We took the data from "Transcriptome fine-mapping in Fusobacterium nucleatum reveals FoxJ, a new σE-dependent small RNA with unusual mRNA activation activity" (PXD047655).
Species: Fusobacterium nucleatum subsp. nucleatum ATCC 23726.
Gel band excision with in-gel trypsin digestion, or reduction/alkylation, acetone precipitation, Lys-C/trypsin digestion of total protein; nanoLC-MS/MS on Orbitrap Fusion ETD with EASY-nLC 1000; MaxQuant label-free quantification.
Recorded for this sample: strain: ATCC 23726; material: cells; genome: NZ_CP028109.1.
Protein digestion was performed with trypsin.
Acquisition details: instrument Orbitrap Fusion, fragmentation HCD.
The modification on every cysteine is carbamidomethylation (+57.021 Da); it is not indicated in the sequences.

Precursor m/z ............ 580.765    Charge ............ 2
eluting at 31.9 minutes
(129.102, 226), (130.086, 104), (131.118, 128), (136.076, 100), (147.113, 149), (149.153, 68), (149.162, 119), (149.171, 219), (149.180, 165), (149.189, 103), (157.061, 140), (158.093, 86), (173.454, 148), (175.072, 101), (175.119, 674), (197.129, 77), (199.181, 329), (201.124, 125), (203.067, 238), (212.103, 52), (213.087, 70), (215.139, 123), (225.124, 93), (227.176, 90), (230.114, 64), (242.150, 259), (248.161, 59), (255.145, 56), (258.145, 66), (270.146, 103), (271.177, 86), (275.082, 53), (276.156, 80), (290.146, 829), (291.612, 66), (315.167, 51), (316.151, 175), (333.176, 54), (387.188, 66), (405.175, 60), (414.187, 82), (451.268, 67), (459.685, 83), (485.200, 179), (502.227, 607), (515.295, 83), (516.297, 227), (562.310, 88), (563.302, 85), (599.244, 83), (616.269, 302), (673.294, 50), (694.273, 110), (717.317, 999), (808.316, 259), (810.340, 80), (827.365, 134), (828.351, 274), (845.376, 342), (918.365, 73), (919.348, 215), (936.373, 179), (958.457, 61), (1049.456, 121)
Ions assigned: [(175.119, "y1 +R"), (290.146, "y2 +D"), (405.175, "y3 +D"), (502.227, "y4 +P"), (616.269, "y5 +N"), (717.317, "y6 +T"), (845.376, "y7 +Q"), (958.457, "y8 +L"), (203.067, "b2 +SD"), (316.151, "b3 +L"), (158.093, "y1-NH3"), (485.200, "y4-NH3"), (599.244, "y5-NH3"), (827.365, "y7-H2O"), (828.351, "y7-NH3"), (414.187, "y7-H2O++"), (175.072, "a2"), (212.103, "int(NP)"), (213.087, "int(PD)"), (230.114, "int(QT)"), (242.150, "int(LQ)")]
Candidate peptides:
* SDLQTNPDDR 99%
Molecular formula: C45H73N15O21
Monoisotopic mass: 1159.5105 Da
Explained intensity: 53%
Backbone bonds with an ion: 8 of 9
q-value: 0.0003
Protein match: Autotransporter beta-domain protein (HMPREF0397_1283, D5RDJ8)
Residues: 1681-1690
Observed mass: 1159.515 Da